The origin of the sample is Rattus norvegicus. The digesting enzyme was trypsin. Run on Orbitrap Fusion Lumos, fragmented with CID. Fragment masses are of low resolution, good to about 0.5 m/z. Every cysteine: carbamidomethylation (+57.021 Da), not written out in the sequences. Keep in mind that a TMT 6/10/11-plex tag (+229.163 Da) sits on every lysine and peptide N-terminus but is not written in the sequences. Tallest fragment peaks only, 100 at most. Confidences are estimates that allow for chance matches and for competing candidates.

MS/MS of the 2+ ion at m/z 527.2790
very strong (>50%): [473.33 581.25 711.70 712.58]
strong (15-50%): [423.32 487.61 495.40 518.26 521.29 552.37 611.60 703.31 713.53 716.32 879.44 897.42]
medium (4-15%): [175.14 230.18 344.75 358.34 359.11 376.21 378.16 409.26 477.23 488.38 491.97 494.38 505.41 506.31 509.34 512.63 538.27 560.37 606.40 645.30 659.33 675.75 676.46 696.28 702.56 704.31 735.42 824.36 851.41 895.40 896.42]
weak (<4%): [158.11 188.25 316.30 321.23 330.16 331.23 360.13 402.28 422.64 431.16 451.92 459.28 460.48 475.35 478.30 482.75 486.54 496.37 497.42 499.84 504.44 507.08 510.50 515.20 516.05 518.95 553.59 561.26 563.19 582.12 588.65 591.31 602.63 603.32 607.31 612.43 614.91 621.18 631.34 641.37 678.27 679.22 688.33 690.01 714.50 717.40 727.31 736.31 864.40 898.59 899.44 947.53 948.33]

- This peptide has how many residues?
  7 residues.

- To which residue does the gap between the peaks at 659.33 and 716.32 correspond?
  Taking the difference yields 56.99, in agreement with glycine (G), residue mass 57.02.

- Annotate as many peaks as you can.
  175.14 = y1 +R, 581.25 = y5, 696.28 = y6 +D, 358.34 = b1 +Q, 473.33 = b2 +D, 560.37 = b3 +S, 659.33 = b4 +V, 716.32 = b5 +G, 879.44 = b6 +Y, 158.11 = y1-NH3, 378.16 = y3-NH3, 477.23 = y4-NH3, 678.27 = y6-H2O, 641.37 = b4-H2O, 330.16 = a1, 518.26 = precursor-H2O^2, 478.30 = y4-NH3 iso1, 561.26 = b3 iso1, 582.12 = y5 iso1, 717.40 = b5 iso1

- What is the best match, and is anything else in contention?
  QDSVGYR
Probability: 99%
Runners-up: none

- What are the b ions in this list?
  b1, b2, b3, b4, b5 and b6.

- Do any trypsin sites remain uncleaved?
  The peptide contains none.

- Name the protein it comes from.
  Microsomal triglyceride transfer protein large subunit (Mttp, D4A1W8), residues 52 to 58.